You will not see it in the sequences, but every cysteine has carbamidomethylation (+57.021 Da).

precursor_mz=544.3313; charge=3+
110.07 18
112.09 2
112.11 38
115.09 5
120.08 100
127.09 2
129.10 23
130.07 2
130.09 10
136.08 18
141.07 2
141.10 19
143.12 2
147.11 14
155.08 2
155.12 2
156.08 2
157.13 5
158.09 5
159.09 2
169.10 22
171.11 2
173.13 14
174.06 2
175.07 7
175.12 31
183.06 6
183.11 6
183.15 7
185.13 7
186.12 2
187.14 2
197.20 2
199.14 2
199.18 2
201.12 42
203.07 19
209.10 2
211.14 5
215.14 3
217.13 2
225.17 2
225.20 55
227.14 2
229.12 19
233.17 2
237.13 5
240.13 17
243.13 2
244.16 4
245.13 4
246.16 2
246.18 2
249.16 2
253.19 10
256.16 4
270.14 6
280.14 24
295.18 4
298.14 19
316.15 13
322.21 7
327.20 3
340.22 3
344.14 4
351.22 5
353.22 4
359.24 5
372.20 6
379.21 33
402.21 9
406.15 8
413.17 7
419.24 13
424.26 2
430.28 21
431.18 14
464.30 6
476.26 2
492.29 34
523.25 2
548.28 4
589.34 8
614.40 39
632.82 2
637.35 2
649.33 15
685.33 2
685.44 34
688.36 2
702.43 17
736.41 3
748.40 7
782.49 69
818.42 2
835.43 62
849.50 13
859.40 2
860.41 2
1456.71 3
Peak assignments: {"110.07": "immonium H", "112.09": "immonium R-NH3", "115.09": "a2", "120.08": "immonium F", "141.10": "internal PA-CO", "157.13": "internal AL-CO", "158.09": "y1-NH3", "169.10": "internal PA", "175.12": "y1", "183.15": "internal LP-CO", "185.13": "internal AL", "209.10": "internal AH", "211.14": "internal LP", "217.13": "internal FP-CO", "237.13": "internal HV", "240.13": "internal PAA", "245.13": "internal FP", "246.16": "y2", "256.16": "internal AAL", "280.14": "b3", "295.18": "b6++", "327.20": "internal AALA", "351.22": "a4", "353.22": "internal PAAL", "359.24": "y3", "379.21": "b4", "424.26": "internal PAALA", "430.28": "y4", "464.30": "a5", "492.29": "b5", "589.34": "b6", "614.40": "y6", "685.44": "y7", "702.43": "b7", "782.49": "y8", "849.50": "b8"}
Leading candidate: AAHVLPLFPAALALAR, probability 0.99
PTMs: none | Formula: C78H127N21O17 | Theoretical neutral mass: 1629.9719 Da | Error: +0.1 ppm | Bonds covered: 12 of 15 | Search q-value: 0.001 | Precursor neutral mass: 1629.972 Da | Specificity: one end was not made by the enzyme | Residues whose order the peaks leave open: A1-H3, A11-L12

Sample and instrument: Organisms in this study: Spodoptera frugiperda and Trichoplusia ni. Sample conditions: strain: Sf21; material: cells; extract: tryptic peptides, high pH reversed-phase prefractionated; method: MaxQuant Andromeda peak list, HCD FTMS. Protease: trypsin. Processing: isotope clusters collapsed and converted to charge 1; other peaks left as measured.